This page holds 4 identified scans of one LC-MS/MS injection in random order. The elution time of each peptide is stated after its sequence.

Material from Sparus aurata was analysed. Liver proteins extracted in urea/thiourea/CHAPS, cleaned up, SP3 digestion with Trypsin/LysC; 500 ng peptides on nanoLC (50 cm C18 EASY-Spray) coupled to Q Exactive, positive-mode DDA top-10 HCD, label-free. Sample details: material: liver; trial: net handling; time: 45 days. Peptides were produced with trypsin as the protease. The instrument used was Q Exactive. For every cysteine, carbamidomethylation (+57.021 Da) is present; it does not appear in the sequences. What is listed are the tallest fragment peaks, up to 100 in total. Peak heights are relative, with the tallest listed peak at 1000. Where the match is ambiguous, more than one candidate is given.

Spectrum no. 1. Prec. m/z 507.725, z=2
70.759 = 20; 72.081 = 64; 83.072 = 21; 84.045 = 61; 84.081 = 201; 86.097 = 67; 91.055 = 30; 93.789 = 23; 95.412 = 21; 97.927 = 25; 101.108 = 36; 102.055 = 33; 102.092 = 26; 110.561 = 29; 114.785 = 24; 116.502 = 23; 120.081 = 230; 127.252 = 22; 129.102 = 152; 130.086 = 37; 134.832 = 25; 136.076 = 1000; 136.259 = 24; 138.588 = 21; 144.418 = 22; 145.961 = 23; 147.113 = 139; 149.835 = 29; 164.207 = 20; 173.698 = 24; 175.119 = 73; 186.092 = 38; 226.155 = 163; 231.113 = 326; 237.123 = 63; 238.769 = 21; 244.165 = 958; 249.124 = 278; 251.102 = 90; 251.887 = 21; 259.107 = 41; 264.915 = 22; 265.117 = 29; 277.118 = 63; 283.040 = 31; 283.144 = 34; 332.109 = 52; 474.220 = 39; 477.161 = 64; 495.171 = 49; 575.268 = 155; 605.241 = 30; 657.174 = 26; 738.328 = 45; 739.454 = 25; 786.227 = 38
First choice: EFYTDDPK
Confidence: 99%
Assigned peaks:
mz,ion
84.045,imm E-H2O
84.081,imm K-NH3
101.108,imm K
102.055,a1
120.081,imm F
129.102,y1-H2O
130.086,y1-NH3
136.076,imm Y
147.113,y1
226.155,y2-H2O
237.123,internal YT-CO
244.165,y2
249.124,a2
259.107,b2-H2O
265.117,internal YT
277.118,b2
332.109,internal TDD
474.220,y4
495.171,internal YTDD
575.268,y5
738.328,y6
RT (min): 33.0

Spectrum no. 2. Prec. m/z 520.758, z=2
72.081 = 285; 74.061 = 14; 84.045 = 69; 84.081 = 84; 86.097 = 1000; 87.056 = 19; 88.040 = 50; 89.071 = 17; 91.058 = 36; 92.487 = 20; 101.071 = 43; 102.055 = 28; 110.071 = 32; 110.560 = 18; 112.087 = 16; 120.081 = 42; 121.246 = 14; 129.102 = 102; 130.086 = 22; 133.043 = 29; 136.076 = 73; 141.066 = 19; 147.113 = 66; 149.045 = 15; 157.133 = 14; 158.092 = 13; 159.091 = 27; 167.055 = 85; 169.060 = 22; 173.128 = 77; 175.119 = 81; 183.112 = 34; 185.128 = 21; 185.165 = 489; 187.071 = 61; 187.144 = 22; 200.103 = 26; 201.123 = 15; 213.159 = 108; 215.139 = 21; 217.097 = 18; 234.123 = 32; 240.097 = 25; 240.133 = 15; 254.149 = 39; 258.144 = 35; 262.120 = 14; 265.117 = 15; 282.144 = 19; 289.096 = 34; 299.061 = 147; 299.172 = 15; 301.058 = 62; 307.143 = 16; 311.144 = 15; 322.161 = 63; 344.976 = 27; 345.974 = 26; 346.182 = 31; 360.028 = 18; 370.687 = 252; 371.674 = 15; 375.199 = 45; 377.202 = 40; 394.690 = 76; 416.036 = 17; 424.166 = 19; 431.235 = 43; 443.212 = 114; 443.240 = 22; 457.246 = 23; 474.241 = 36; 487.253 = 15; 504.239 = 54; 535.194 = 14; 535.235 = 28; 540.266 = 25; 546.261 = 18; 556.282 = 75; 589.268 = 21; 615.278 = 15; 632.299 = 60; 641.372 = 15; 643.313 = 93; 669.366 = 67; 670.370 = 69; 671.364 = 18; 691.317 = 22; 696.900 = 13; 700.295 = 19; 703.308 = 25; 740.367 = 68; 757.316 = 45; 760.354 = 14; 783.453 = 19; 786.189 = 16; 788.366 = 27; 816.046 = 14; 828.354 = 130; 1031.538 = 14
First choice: VIAGCYTEK
Confidence: 99%
Assigned peaks:
mz,ion
72.081,imm V
74.061,imm T
84.045,imm E-H2O
84.081,imm K-NH3
86.097,imm L/I
102.055,imm E
129.102,y1-H2O
130.086,y1-NH3
133.043,imm C(cam)
136.076,imm Y
147.113,y1
157.133,internal IA-CO
185.128,internal IA
185.165,a2
213.159,b2
258.144,y2-H2O
262.120,y4-NH3^2
265.117,internal YT
289.096,internal AGC
377.202,y3
540.266,y4
700.295,y5
757.316,y6
828.354,y7
RT (min): 25.6

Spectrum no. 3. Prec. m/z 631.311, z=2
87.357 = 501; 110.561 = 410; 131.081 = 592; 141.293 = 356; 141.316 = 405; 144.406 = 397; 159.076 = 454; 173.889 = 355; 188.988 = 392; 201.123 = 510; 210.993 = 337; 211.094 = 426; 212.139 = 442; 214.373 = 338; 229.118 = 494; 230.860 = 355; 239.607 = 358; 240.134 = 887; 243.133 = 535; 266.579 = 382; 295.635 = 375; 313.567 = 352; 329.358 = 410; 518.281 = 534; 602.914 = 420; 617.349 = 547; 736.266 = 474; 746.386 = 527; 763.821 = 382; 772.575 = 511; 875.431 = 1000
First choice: GTVEEEVELEK
Confidence: 99%
Assigned peaks:
mz,ion
131.081,a2
159.076,b2
240.134,b3-H2O
518.281,y4
617.349,y5
746.386,y6
875.431,y7
RT (min): 50.6

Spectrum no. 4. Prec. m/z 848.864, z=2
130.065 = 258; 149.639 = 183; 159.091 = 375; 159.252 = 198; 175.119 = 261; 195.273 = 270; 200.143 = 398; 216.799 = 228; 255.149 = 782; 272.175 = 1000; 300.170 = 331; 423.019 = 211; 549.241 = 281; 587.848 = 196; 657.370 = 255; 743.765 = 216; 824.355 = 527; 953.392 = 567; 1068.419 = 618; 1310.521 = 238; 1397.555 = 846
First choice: WLSNQDESSTDMQR
Confidence: 99%
Assigned peaks:
mz,ion
159.091,imm W
175.119,y1
272.175,a2
300.170,b2
549.241,y4
824.355,y7
953.392,y8
1068.419,y9
1310.521,y11
1397.555,y12
RT (min): 46.6